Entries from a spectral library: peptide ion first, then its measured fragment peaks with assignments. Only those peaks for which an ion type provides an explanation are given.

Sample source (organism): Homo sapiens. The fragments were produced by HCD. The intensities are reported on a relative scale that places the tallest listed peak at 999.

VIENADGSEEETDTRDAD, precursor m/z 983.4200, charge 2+
[185.165] 806 a2
[213.161] 618 b2
[226.082] 164 EN-H2O internal
[244.093] 93 EN internal
[297.120] 149 ENA-H2O internal
[301.116] 63 NAD internal
[315.131] 117 ENA internal
[342.204] 95 b3
[527.283] 152 b5
[577.258] 999 y5
[692.279] 89 y6
[793.336] 449 y7
[922.375] 355 y8
[1051.422] 319 y9
[1180.467] 160 y10
[1267.491] 291 y11
[1324.509] 784 y12
[1439.532] 617 y13
[1510.595] 246 y14
[1511.590] 276 y14 13C
[1624.607] 157 y15
[1753.675] 135 y16
ID confidence: secure

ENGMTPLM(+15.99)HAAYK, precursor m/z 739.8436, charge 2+
[129.103] 33 y1-H2O
[130.086] 23 y1-NH3
[147.113] 67 y1
[226.083] 55 b2-H2O
[244.093] 38 b2
[283.104] 70 b3-H2O
[301.115] 85 b3
[310.176] 86 y2
[381.214] 59 y3
[404.161] 27 a4
[414.145] 33 b4-H2O
[432.156] 35 b4
[452.252] 59 y4
[473.745] 64 y8 2+
[515.194] 101 b5-H2O
[524.271] 42 y9 2+
[533.202] 47 b5
[586.302] 18 y11-CH4SO 2+
[589.310] 79 y5
[589.790] 23 y10 2+
[609.295] 17 y11-H2O 2+
[618.300] 124 y11 2+
[675.322] 61 y12 2+
[707.841] 182 parent-CH4SO 2+
[730.838] 999 parent-H2O 2+
[736.352] 29 y6
[882.484] 86 y8-CH4SO
[946.483] 385 y8
[983.535] 20 y9-CH4SO
[1027.432] 20 b9
[1047.531] 151 y9
[1098.471] 22 b10
[1151.498] 22 b11-H2O
[1169.507] 28 b11
[1178.575] 20 y10
[1235.587] 55 y11
[1314.570] 20 b12-H2O
[1315.562] 20 b12-H2O 13C
[1332.571] 36 b12
[1333.579] 38 b12 13C
ID confidence: secure